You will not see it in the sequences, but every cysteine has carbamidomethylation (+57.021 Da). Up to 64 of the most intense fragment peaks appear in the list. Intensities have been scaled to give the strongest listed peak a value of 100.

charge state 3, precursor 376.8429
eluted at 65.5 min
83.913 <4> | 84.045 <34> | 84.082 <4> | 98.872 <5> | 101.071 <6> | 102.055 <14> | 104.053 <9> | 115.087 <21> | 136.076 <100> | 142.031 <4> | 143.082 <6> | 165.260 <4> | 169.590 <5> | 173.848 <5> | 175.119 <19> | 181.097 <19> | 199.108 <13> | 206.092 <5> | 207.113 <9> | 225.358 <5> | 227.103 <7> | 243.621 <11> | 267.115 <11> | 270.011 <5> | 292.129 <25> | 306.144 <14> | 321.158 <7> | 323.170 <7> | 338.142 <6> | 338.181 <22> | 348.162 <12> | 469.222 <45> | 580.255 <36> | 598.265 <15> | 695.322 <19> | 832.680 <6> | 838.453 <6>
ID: AAYQPEMYR, near certain, 99%
Mods: none | Chemical formula: C50H73N13O15S | Cleavages seen: 7 of 8
Annotated peaks: immonium Y 136.076, y3+ 469.222, y4-H2O+ 580.255, immonium E-H2O 84.045, internal YQ 292.129, y2+ 338.181, a2+ 115.087, y5+ 695.322, y1+ 175.119, y4+ 598.265, immonium E 102.055, b3+ 306.144, internal PE-CO 199.108, y5++ 348.162, immonium M 104.053, y2-NH3+ 321.158, internal PE 227.103, immonium Q 101.071, b2+ 143.082

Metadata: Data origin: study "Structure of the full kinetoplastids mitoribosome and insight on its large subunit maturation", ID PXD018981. The study covers Leishmania tarentolae and Trypanosoma cruzi cruzi. Digested with trypsin. The instrument in this experiment was Q Exactive.